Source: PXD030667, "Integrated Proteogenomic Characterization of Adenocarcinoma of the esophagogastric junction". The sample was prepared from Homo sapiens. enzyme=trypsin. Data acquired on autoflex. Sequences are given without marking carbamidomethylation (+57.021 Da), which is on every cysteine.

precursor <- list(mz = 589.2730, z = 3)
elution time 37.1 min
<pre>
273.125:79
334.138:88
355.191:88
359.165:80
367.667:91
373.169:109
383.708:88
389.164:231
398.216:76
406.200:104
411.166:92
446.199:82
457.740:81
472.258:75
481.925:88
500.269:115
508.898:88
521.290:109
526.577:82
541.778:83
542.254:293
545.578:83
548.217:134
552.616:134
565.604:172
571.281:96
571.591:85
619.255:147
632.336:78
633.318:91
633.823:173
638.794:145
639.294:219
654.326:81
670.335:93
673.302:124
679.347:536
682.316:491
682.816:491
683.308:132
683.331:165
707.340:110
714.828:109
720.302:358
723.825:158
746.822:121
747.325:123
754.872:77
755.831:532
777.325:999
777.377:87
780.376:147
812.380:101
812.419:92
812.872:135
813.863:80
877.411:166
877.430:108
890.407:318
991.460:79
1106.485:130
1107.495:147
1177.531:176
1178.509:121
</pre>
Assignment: AALM(ox)SVADTLGTAHS(ph)PK
Match confidence: secure
Mods: oxidation on M4 and phosphorylation on S15
Monoisotopic mass: 1764.8118 Da
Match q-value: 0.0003
Protein: Probable E3 ubiquitin-protein ligase IRF2BPL (IRF2BPL, Q9H1B7)
Position in protein: 625-641
Species: Homo sapiens
Measured neutral mass: 1764.797 Da
Matched peaks:
m/z 411.17: y3
m/z 548.22: y4
m/z 619.26: y5
m/z 720.30: y6
m/z 777.33: y7
m/z 389.16: y7^2+
m/z 890.41: y8
m/z 991.46: y9
m/z 1106.49: y10
m/z 1177.53: y11
m/z 638.79: y12^2+
m/z 682.32: y13^2+
m/z 755.83: y14^2+
m/z 812.38: y15^2+
m/z 521.29: y5-H3PO4
m/z 679.35: y7-H3PO4
m/z 633.32: y13-H3PO4^2+
m/z 673.30: y13-H2O^2+
m/z 746.82: y14-H2O^2+
m/z 747.33: y14-NH3^2+
m/z 780.38: y15-CH4SO^2+
m/z 571.28: b6-H2O
m/z 373.17: int SVAD
m/z 639.29: y12^2+ isotope
m/z 682.82: y13^2+ isotope
m/z 1107.50: y10 isotope